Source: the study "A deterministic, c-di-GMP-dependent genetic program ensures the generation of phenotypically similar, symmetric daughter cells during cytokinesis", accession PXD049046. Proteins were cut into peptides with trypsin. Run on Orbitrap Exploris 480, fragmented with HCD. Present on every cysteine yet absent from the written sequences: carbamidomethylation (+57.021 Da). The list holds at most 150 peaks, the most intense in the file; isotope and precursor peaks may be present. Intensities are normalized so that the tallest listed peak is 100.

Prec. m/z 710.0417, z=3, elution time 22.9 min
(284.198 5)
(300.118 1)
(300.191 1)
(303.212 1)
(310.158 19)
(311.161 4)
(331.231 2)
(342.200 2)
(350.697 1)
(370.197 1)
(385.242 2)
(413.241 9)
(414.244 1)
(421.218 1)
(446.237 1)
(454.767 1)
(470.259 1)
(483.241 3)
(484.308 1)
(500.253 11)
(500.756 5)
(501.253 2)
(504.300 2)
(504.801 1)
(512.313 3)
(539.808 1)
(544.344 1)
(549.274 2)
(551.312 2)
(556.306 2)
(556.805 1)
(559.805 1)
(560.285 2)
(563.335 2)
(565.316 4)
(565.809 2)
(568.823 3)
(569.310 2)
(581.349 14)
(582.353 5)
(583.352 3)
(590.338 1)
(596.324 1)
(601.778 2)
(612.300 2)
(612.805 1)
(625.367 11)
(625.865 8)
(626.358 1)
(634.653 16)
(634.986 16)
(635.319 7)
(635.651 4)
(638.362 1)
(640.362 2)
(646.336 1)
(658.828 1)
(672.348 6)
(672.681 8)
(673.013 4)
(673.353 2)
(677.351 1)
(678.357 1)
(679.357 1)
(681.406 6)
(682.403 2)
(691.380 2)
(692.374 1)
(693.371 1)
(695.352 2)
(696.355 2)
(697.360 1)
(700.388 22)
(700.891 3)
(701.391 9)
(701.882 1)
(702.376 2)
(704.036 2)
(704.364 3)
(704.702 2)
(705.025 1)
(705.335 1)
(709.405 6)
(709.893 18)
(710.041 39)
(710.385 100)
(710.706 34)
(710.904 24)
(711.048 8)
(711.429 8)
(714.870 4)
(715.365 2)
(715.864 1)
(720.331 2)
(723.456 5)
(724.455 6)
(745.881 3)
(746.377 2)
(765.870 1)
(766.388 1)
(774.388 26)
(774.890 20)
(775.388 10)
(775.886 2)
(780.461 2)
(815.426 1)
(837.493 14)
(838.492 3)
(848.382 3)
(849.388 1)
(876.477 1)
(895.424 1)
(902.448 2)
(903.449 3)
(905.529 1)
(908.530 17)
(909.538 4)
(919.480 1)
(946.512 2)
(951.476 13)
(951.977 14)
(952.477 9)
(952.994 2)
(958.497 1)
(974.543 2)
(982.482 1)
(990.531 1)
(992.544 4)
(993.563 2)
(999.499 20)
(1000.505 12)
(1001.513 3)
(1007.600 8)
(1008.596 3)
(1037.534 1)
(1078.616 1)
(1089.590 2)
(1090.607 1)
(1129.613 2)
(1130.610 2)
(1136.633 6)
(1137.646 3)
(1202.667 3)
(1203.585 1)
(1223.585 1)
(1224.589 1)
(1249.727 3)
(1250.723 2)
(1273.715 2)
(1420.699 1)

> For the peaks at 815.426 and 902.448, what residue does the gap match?
The spacing of 87.022 matches serine (S), whose residue mass is 87.032.

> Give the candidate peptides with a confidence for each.
  LLK(bio)GAPVSHPSDPWNKR | strong

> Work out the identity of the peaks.
300.118: int(PSD); 303.212: y2; 350.697: y5(2+); 421.218: int(PVSH); 483.241: int(K(bio)GA); 500.253: y8(2+); 500.756: y8(2+) 13C; 501.253: y8(2+) 13C2; 556.306: b9-H2O(2+); 556.805: b9-H2O(2+) 13C; 563.335: b3-H2O; 565.316: b9(2+); 581.349: b3; 582.353: b3 13C; 583.352: b3 13C2; 596.324: int(LK(bio)GA); 612.300: y10(2+); 612.805: y10(2+) 13C; 634.653: y15(3+); 634.986: y15(3+) 13C; 635.319: y15(3+) 13C2; 635.651: y15(3+) 13C3; 638.362: b4; 672.348: y16(3+); 672.681: y16(3+) 13C; 673.013: y16(3+) 13C2; 673.353: y16(3+) 13C3; 692.374: b5-NH3; 700.388: y5; 701.391: y5 13C; 704.036: parent-H2O(3+); 704.364: parent-NH3(3+); 704.702: parent-NH3(3+) 13C; 710.041: parent(3+); 714.870: b12(2+); 745.881: y13(2+); 746.377: y13(2+) 13C; 765.870: y14-NH3(2+); 774.388: y14(2+); 774.890: y14(2+) 13C; 775.388: y14(2+) 13C2; 775.886: y14(2+) 13C3; 815.426: y6; 902.448: y7; 905.529: b7; 951.476: y15(2+); 951.977: y15(2+) 13C; 952.477: y15(2+) 13C2; 974.543: b8-H2O; 982.482: y8-NH3; 992.544: b8; 999.499: y8; 1000.505: y8 13C; 1001.513: y8 13C2; 1129.613: b9; 1130.610: b9 13C; 1223.585: y10; 1224.589: y10 13C